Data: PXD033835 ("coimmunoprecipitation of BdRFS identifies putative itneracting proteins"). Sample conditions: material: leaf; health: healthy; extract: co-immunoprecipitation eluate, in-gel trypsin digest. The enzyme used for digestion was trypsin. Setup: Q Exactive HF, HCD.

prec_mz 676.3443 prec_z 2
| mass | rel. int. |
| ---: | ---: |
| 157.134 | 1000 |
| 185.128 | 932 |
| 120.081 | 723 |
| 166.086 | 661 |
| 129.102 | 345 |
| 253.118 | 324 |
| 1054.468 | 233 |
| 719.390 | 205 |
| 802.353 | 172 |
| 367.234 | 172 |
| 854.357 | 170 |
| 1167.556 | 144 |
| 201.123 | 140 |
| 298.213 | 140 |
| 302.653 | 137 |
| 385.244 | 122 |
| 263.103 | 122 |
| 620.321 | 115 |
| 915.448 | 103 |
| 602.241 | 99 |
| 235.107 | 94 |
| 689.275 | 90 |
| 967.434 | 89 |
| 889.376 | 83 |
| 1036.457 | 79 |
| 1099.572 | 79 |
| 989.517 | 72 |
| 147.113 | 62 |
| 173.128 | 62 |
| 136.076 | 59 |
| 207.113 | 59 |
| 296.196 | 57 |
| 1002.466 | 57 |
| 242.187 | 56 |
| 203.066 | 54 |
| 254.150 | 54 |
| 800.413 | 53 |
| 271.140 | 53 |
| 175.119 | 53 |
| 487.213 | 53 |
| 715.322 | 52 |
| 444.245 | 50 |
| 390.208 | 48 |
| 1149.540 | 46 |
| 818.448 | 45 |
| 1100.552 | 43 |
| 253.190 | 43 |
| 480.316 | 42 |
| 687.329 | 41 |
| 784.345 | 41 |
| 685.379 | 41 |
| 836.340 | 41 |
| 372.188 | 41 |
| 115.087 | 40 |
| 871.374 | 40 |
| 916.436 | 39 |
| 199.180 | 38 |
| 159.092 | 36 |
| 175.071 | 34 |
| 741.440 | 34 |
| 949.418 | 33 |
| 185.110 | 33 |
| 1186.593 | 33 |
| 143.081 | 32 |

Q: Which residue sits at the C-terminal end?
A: It is phenylalanine (F).

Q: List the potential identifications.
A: ALLSLKDGADDSF - very strong

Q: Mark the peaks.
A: 120.081 is immonium F | 157.134 is a(2) | 166.086 is y(1) | 173.128 is int. LS-28 | 175.071 is int. DS-28 | 185.128 is b(2) | 201.123 is int. LS | 203.066 is int. DS | 235.107 is y(2)-18 | 242.187 is int. LK | 253.118 is y(2) | 298.213 is b(3) | 367.234 is b(4)-18 | 372.188 is int. KDGA | 385.244 is b(4) | 444.245 is int. SLKD | 480.316 is b(5)-18 | 836.340 is y(8)-18 | 854.357 is y(8) | 949.418 is y(9)-18 | 967.434 is y(9) | 1036.457 is y(10)-18 | 1054.468 is y(10) | 1099.572 is b(11) | 1149.540 is y(11)-18 | 1167.556 is y(11) | 1186.593 is b(12)

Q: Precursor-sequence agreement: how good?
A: The computed m/z is 676.3406; the error is therefore +5.4 ppm.